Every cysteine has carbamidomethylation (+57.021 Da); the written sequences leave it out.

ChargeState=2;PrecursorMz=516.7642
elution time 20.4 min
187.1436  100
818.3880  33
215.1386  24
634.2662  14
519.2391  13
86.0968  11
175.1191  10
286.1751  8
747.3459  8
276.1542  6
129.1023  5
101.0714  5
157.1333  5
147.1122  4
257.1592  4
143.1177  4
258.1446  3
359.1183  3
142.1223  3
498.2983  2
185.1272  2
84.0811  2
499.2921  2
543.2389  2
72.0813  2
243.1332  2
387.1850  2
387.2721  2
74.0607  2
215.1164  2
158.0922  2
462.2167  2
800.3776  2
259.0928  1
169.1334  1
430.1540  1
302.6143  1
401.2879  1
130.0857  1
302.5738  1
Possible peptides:
1. TIAIDGGEEK (firm, 99%)
Modifications: none; Mass error: +0.3 ppm; Cleavages seen: 7 of 9; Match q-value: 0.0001; Protein match: alcohol dehydrogenase (ASPBRDRAFT_58052, A0A1L9UAX2); Location: 198-207; Taxon: Aspergillus brasiliensis; Neutral mass: 1031.514 Da; Residues whose order the peaks leave open: T1-I2, G7-E8
Assignments:
- 147.1122: y1
- 276.1542: y2
- 462.2167: y4
- 519.2391: y5
- 634.2662: y6
- 747.3459: y7
- 818.3880: y8
- 215.1386: b2
- 286.1751: b3
- 129.1023: y1-H2O
- 130.0857: y1-NH3
- 258.1446: y2-H2O
- 387.1850: y3-H2O
- 800.3776: y8-H2O
- 74.0607: a1
- 187.1436: a2
- 157.1333: internal IA-CO
- 185.1272: internal IA
- 259.0928: internal EE
- 359.1183: internal DGGE
- 84.0811: imm(K-NH3)
- 86.0968: imm(L/I)

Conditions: The sample analysed here came from Aspergillus brasiliensis CBS 101740. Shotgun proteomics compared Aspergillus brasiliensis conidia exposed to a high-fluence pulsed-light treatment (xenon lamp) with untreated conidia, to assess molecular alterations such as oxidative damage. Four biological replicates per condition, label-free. Experimental condition: strain: CBS 101740; material: conidia; treatment: untreated control; dose: 0 J/cm2. Digestion was done with trypsin. Mass spectrometer: Q Exactive HF.